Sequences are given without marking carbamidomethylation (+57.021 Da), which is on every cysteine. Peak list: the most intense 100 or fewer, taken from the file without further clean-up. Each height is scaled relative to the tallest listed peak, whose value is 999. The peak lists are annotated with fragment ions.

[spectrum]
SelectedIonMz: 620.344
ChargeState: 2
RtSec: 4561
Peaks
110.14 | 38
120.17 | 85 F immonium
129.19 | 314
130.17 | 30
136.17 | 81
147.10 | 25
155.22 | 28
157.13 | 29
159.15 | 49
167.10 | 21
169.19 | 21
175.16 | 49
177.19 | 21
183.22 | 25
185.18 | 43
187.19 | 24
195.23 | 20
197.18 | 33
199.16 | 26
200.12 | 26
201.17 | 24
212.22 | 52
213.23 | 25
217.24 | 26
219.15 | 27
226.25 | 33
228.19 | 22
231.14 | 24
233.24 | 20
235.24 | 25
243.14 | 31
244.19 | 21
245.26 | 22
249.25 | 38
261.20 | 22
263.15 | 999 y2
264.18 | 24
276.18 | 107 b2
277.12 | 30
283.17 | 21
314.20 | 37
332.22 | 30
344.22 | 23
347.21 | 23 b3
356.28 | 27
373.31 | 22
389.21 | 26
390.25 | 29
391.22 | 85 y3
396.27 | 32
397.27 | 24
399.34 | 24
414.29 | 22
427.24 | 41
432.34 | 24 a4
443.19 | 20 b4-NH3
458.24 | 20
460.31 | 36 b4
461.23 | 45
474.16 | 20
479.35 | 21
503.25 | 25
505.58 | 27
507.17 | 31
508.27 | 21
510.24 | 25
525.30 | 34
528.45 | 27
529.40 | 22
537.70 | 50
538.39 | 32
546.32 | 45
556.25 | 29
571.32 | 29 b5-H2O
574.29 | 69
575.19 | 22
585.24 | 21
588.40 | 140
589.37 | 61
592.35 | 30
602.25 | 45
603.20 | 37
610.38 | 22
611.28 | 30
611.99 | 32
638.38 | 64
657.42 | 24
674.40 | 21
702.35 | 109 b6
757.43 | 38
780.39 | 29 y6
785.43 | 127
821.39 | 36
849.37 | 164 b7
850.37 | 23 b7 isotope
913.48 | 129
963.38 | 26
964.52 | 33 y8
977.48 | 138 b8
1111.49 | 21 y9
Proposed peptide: KM[Oxidation]ALELFKPF, probability 0.99
Elemental formula: C60H94N12O14S; Calculated monoisotopic mass: 1238.6733 Da; Share of listed intensity explained: 38%; Cleavage: one end was not made by the enzyme

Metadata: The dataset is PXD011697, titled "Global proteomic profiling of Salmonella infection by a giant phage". The biological material was derived from Salmonella phage SPN3US. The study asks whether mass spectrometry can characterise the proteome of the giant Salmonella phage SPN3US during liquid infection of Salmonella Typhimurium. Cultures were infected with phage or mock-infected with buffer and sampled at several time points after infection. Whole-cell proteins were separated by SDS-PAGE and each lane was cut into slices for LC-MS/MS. Experimental condition: material: cells; medium: M9CA medium with glucose. Protein cleavage by trypsin. MS used: Orbitrap Fusion Lumos. Fragment m/z values are accurate only to about 0.5.